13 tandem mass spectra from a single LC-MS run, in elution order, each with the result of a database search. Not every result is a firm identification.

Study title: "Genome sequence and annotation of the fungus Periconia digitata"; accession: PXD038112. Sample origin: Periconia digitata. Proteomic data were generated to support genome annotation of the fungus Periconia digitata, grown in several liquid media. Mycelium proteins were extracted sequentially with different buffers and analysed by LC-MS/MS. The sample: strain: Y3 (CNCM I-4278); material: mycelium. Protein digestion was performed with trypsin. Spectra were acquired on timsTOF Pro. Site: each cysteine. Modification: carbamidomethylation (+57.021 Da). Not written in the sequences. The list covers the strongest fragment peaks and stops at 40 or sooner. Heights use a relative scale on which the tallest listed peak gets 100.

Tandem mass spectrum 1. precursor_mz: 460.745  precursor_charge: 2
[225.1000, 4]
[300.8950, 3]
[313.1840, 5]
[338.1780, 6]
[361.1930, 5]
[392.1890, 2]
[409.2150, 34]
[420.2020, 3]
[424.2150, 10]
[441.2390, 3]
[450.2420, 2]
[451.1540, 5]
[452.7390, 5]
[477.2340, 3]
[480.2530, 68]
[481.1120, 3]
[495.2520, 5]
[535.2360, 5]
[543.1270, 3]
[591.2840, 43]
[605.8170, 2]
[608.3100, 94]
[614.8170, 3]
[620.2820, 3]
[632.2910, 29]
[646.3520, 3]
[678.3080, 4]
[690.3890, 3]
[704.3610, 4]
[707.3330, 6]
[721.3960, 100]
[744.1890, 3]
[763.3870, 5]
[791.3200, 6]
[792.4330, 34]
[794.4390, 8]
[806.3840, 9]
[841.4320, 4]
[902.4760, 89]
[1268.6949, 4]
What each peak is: y2 +YR = 338.1780; y3 +A = 409.2150; y4 +A = 480.2530; y5 +Q = 608.3100; y6 +L = 721.3960; y6(2+) = 361.1930; y7 +A = 792.4330; b3 +QAL = 313.1840; b4 +Q = 441.2390; y3-NH3 = 392.1890; y5-NH3 = 591.2840; y6-NH3 = 704.3610; b4-NH3 = 424.2150; b5-NH3 = 495.2520
Shortlist:
#1 QALQAAYR (0.99)
Modifications: none | Monoisotopic mass: 919.4876 Da | From protein: NADH dehydrogenase [ubiquinone] iron-sulfur protein 5 (PDIGIT_LOCUS6102, A0A9W4XPW6) | Residues: 60-67

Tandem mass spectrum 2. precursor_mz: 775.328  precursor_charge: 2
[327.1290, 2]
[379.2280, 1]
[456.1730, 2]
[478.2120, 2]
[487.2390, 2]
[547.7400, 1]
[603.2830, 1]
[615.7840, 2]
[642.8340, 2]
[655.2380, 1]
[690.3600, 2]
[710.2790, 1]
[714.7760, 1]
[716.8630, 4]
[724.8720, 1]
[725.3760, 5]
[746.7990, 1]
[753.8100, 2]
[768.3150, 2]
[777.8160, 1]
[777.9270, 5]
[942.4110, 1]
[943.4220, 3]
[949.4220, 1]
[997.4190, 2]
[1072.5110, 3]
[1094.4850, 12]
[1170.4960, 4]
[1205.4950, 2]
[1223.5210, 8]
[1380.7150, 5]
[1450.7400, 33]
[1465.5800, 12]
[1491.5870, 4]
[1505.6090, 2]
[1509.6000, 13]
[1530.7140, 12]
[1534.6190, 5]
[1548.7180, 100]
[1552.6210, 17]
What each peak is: y9 = 997.4190; y10 +P = 1094.4850; y10(2+) = 547.7400; y11 +E = 1223.5210; b2 +YY = 327.1290; b3 +E = 456.1730; b8 = 943.4220; y11-H2O = 1205.4950
Shortlist:
#1 YYEPTSTTTDDEK (0.70)
#2 something else (0.30)

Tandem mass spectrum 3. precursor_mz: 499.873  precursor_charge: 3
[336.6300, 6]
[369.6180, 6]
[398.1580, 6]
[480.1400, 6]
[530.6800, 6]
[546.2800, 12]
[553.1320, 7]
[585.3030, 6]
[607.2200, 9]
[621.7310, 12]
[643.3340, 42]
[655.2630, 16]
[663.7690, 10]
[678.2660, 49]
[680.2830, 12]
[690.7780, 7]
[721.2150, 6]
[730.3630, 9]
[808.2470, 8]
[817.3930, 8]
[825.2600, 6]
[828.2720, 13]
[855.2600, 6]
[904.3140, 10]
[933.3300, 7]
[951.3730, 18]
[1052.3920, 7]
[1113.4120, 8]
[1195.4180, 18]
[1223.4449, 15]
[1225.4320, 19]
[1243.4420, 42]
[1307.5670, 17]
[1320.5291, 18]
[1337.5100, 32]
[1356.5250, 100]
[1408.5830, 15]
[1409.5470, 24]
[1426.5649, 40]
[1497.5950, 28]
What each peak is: y4 = 546.2800; y5 +P = 643.3340; y6 +S = 730.3630; y7 +S = 817.3930; y9 +D(+52.91)Q = 1113.4120; y10(2+) +E = 621.7310; y11(2+) +L = 678.2660; y12 +A = 1426.5649; b5 = 553.1320; b8 +QSS = 855.2600; y10-NH3 = 1225.4320; y11-H2O = 1337.5100; y12-NH3 = 1409.5470; precursor = 1497.5950
Shortlist:
#1 AALEDQSSPIEER plus an iron(III) ion in place of three protons (+52.911 Da), site not determined (0.90)
From protein: t-SNARE coiled-coil homology domain-containing protein (PDIGIT_LOCUS11336, A0A9W4XNA1) | Residues: 140-152

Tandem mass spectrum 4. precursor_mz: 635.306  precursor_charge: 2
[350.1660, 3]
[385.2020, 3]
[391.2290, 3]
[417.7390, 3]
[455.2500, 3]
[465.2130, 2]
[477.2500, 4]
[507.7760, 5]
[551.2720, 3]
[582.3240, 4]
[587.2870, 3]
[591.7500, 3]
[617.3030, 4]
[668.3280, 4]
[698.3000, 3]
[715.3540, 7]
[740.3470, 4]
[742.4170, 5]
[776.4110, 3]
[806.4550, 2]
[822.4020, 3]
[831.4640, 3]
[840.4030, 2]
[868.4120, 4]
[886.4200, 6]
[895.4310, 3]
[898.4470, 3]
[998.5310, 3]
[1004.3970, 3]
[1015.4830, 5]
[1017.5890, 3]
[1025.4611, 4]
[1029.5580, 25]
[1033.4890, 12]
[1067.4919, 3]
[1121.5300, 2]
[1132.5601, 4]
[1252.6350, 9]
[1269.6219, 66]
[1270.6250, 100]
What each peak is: y8 = 886.4200; y9 +F = 1033.4890; y10 +V = 1132.5601; y8-H2O = 868.4120; y9-H2O = 1015.4830; precursor = 1269.6219; precursor iso1 = 1270.6250
Shortlist:
#1 HVFSIDQVSTH (0.70)
#2 something else (0.30)

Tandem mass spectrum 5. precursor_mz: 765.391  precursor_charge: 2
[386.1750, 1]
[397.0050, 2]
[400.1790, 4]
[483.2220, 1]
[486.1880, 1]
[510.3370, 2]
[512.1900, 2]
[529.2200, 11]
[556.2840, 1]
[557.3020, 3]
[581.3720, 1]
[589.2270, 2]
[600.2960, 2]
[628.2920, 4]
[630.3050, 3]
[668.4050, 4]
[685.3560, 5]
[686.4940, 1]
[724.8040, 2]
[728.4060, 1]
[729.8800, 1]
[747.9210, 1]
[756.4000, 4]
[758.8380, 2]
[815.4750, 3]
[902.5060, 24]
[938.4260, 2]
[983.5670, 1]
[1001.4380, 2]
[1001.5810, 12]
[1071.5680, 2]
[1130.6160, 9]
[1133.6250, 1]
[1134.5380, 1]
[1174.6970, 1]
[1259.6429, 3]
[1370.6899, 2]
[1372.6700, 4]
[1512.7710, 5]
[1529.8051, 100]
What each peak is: y4 = 510.3370; y5 +A = 581.3720; y6 +S = 668.4050; y7 +F = 815.4750; y8 +S = 902.5060; y9 +V = 1001.5810; y10 +E = 1130.6160; y11 +E = 1259.6429; y13(2+) +AQ = 729.8800; b4 = 400.1790; b5 +E = 529.2200; b6 +V = 628.2920; y9-H2O = 983.5670; y10-NH3(2+) = 557.3020; y12-NH3 = 1370.6899; y12-H2O(2+) = 685.3560; b5-NH3 = 512.1900; a6 = 600.2960; precursor-H2O(2+) = 756.4000
Shortlist:
#1 AAQEEVSFSALLHK (0.99)
Modifications: none | Monoisotopic mass: 1528.7886 Da | From protein: Elongation factor 1-alpha (PDIGIT_LOCUS4892, A0A9W4UAL4) | Residues: 627-640

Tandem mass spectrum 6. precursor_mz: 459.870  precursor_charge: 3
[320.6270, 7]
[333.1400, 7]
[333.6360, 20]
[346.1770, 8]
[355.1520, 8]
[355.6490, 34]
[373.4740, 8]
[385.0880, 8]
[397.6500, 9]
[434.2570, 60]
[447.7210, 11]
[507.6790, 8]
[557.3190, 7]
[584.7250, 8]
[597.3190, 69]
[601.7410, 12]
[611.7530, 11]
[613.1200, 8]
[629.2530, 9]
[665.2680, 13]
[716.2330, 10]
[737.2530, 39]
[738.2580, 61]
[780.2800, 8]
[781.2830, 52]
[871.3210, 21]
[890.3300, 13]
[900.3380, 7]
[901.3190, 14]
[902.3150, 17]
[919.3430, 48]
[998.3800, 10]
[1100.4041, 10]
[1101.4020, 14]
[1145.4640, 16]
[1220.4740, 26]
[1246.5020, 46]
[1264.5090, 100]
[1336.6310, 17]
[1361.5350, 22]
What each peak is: y4 = 434.2570; y5 +Y = 597.3190; y8 +PGD(+52.91) = 919.3430; y11 +TML = 1264.5090; b3 +ITM = 346.1770; b7 = 781.2830; y8-H2O = 901.3190; y8-NH3 = 902.3150; y10-H2O = 1145.4640; y11-H2O = 1246.5020; b10-H2O = 1100.4041
Shortlist:
#1 ITMLPGDYSSIK plus an iron(III) ion in place of three protons (+52.911 Da), site not determined (0.40)
#2 something else (0.60)

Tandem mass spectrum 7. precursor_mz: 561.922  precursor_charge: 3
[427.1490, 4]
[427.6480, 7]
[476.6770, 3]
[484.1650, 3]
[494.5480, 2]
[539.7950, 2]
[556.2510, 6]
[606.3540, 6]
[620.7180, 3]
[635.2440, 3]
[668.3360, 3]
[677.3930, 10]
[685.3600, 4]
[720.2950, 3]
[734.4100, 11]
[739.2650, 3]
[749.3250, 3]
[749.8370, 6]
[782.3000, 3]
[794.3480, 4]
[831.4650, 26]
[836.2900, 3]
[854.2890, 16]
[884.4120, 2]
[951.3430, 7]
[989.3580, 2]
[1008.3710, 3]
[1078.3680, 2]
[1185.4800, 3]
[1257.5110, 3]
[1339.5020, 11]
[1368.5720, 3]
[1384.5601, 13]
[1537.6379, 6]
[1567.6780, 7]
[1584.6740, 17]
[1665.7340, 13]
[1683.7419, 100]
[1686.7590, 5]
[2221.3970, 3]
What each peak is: y5 = 606.3540; y6 +A = 677.3930; y7 +G = 734.4100; y8 +P = 831.4650; y13 = 1384.5601; y14(2+) +L = 749.3250; y15 +S = 1584.6740; b13 = 1339.5020; b15 +VV = 1537.6379; precursor = 1683.7419
Shortlist:
#1 VSLQAADDPGAFNVVK with an iron(III) ion in place of three protons (+52.911 Da) (unlocalised) (0.90)
From protein: Uncharacterized protein (PDIGIT_LOCUS10217, A0A9W4UKR6) | Residues: 89-104

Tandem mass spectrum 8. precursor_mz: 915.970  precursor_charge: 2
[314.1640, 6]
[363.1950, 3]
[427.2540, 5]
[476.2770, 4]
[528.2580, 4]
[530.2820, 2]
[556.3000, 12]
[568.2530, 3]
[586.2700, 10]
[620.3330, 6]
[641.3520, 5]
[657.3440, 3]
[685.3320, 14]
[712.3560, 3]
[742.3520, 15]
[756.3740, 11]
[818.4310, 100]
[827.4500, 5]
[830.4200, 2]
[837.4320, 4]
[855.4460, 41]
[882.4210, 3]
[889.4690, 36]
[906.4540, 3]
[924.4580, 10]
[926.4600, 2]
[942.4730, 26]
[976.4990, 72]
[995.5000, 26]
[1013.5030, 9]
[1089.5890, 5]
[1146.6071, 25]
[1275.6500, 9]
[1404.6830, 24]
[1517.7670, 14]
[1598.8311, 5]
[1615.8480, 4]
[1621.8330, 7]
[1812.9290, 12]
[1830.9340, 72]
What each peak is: y3 +STR = 363.1950; y4 +I = 476.2770; y6 +GS = 620.3330; y8 +PT = 818.4310; y9 +A = 889.4690; y10 +S = 976.4990; y11 +L = 1089.5890; y12 +G = 1146.6071; y13 +E = 1275.6500; y14 +E = 1404.6830; y15 +I = 1517.7670; b3 +VDV = 314.1640; b4 +I = 427.2540; b5 +E = 556.3000; b6 +E = 685.3320; b7 +G = 742.3520; b8 +L = 855.4460; b9 +S = 942.4730; b10 +A = 1013.5030; y16-H2O = 1598.8311; b8-H2O = 837.4320; b9-H2O = 924.4580; b10-H2O = 995.5000; a6 = 657.3440; a8 = 827.4500; precursor = 1830.9340
Shortlist:
#1 VDVIEEGLSAPTGSISTR (0.99)
Modifications: none | Monoisotopic mass: 1829.9371 Da | From protein: Fe2OG dioxygenase domain-containing protein (PDIGIT_LOCUS15265, A0A9W4UWM7) | Residues: 195-212

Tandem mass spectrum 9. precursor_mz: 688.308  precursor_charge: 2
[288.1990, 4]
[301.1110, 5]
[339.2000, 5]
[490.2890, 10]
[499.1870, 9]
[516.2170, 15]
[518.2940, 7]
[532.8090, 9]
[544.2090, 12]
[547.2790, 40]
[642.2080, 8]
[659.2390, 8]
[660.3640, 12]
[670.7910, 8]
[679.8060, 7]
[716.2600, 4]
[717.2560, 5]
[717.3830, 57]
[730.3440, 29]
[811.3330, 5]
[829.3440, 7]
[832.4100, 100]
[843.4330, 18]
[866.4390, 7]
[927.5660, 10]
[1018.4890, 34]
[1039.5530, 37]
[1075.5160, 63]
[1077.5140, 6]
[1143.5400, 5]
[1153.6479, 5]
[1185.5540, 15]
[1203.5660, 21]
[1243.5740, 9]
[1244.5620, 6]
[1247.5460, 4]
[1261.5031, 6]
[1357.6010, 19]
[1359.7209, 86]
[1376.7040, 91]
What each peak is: y2 +IR = 288.1990; y5 +GDS = 547.2790; y6 +L = 660.3640; y7 +G = 717.3830; y8 +D = 832.4100; y9 +W = 1018.4890; y10 +G = 1075.5160; y11 +Q = 1203.5660; b3 +N(+0.98)GQ = 301.1110; b5 +GW = 544.2090; b6 +D = 659.2390; b7 +G = 716.2600; b8 +L = 829.3440; y11-H2O = 1185.5540; y12-NH3 = 1243.5740; b6-NH3 = 642.2080; b8-H2O = 811.3330; a5 = 516.2170; precursor-NH3(2+) = 679.8060
Shortlist:
#1 N(+0.98)GQGWDGLGDSIR (0.95)
Modifications: deamidation on N1 | Monoisotopic mass: 1374.6164 Da | From protein: NAD-dependent epimerase/dehydratase domain-containing protein (PDIGIT_LOCUS13286, A0A9W4XW06) | Residues: 326-338

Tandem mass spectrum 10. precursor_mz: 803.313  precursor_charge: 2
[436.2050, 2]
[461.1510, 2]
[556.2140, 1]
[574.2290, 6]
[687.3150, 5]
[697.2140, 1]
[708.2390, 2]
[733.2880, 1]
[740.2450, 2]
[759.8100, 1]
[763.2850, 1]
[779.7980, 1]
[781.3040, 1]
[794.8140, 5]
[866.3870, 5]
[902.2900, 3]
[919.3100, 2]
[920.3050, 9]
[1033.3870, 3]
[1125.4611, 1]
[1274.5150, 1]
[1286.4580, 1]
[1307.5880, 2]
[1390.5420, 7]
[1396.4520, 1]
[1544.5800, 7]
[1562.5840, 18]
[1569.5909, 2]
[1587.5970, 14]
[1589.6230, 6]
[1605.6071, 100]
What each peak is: y4 = 436.2050; y8 = 919.3100; y11 +EII = 1274.5150; b4 = 461.1510; b5 +I = 574.2290; b6 +I = 687.3150; y8-NH3 = 902.2900; b5-H2O = 556.2140; precursor = 1605.6071
Shortlist:
#1 TDDEIIPDAFDSSK and an iron(III) ion in place of three protons (+52.911 Da), position not fixed by the fragments (0.40)
#2 something else (0.60)

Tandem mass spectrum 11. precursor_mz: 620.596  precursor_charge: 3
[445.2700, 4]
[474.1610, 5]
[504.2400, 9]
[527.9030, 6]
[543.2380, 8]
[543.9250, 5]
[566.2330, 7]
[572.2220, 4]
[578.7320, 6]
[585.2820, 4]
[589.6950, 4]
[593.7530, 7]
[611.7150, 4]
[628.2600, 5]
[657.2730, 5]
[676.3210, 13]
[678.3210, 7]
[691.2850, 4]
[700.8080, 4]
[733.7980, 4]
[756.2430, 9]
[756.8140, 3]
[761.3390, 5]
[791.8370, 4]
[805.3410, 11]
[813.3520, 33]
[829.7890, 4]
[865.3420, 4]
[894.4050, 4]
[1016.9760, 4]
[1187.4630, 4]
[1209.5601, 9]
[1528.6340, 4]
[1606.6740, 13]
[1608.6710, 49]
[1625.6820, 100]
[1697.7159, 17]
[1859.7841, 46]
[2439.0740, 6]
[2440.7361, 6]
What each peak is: y4 = 504.2400; y6 +AT = 676.3210; y13 = 1528.6340; y14 +P = 1625.6820; y14(2+) = 813.3520; b6 = 756.2430; y14-NH3 = 1608.6710; precursor = 1859.7841
Shortlist:
#1 YAPEELIVSEATVDDR with an iron(III) ion in place of three protons (+52.911 Da) (unlocalised) (0.25)
#2 something else (0.75)

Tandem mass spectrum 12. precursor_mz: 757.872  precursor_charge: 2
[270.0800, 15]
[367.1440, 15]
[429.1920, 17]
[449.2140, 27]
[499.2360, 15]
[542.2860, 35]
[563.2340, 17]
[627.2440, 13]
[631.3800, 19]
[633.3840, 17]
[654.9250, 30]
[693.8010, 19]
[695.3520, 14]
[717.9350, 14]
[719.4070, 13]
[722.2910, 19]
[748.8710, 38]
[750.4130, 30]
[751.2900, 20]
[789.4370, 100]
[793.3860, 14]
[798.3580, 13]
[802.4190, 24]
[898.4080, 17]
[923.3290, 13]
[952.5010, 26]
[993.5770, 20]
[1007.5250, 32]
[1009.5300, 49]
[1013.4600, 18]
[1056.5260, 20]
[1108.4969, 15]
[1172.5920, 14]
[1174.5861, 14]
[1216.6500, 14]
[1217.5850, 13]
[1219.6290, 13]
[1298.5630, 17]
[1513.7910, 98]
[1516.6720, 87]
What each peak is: y5 = 631.3800; y7 +AS = 789.4370; y8 +Y = 952.5010; y9 +G = 1009.5300; y10 +Y = 1172.5920; b11-H2O = 1108.4969; precursor-H2O(2+) = 748.8710
Shortlist:
#1 GLGDYGYASELLTR (0.90)
Modifications: none | Monoisotopic mass: 1513.7413 Da | From protein: Eukaryotic translation initiation factor 3 subunit E (INT6, A0A9W4UKV9) | Residues: 149-162

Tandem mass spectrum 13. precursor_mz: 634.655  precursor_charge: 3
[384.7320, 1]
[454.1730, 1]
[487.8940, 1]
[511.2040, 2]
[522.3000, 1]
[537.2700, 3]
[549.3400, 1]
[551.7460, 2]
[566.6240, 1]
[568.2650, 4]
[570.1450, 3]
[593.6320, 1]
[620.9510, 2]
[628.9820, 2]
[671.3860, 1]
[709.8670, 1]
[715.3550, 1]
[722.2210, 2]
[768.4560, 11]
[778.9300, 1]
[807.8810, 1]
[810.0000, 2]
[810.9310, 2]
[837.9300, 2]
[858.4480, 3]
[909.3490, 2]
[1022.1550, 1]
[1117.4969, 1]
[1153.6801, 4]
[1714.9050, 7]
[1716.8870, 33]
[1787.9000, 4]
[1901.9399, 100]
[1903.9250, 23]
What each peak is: no ion series assigned
Shortlist: unassigned